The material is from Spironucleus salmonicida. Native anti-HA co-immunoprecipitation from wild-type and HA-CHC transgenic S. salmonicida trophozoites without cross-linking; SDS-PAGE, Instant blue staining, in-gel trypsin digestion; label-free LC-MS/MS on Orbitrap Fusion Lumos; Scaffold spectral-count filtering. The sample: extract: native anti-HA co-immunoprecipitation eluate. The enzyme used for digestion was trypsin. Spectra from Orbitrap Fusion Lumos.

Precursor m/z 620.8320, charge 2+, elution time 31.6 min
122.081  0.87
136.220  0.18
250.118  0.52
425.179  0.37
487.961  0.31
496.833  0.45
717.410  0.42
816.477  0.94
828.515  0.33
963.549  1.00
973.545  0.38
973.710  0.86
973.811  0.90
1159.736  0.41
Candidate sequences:
1. NYFVQILESK, 0.90
Chemical formula: C58H89N13O17
Theoretical neutral mass: 1239.6499 Da
Explained intensity: 41%
Backbone bonds with an ion: 3 of 9
Stretches of unproven order: N1-Y2, Q5-K10
Fragment matches: y8 at 963.549, y7 at 816.477, a2 at 250.118, y6 at 717.410, b3 at 425.179